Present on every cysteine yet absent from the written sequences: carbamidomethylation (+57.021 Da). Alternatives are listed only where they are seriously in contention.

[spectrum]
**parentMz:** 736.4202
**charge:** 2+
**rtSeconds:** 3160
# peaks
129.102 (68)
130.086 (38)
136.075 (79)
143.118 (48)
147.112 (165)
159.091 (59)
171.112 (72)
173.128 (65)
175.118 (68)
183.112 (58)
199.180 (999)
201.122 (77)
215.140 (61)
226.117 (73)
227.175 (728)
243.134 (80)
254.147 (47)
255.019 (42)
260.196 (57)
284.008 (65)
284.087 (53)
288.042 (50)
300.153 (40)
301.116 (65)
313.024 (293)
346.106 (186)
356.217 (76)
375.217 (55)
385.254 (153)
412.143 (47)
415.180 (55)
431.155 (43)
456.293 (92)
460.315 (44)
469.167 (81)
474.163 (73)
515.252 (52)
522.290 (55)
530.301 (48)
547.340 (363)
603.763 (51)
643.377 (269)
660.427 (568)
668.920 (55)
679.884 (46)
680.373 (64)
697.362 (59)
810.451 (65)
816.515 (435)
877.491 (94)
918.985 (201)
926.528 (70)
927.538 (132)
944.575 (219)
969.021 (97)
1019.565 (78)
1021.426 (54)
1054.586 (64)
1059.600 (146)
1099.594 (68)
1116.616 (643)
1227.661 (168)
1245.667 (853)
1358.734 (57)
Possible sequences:
- ILEGDQGVISSLLK (99%)
Calculated mass: 1470.8294 Da
Intensity explained: 68%
Backbone bonds with an ion: 11 of 13
Protein match: Putative RNA-binding protein 15B (RBM15B, Q8NDT2)
Stretches of unproven order: G7-V8, S11-L12
Labelled peaks: 129.102 y1-H2O; 130.086 y1-NH3; 147.112 y1; 173.128 int IS-CO; 183.112 int IS-H2O; 199.180 a2; 201.122 int IS; 215.140 int LE-CO; 227.175 b2; 243.134 int LE; 260.196 y2; 300.153 int LEG; 301.116 int GDQ; 356.217 b3; 415.180 int LEGD; 460.315 y4; 530.301 y10^2; 547.340 y5; 660.427 y6; 679.884 y13^2; 816.515 y8; 927.538 y9-NH3; 944.575 y9; 1059.600 y10; 1099.594 y11-NH3; 1116.616 y11; 1227.661 y12-H2O; 1245.667 y12; 1358.734 y13

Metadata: Derived from Homo sapiens. These are HCD spectra.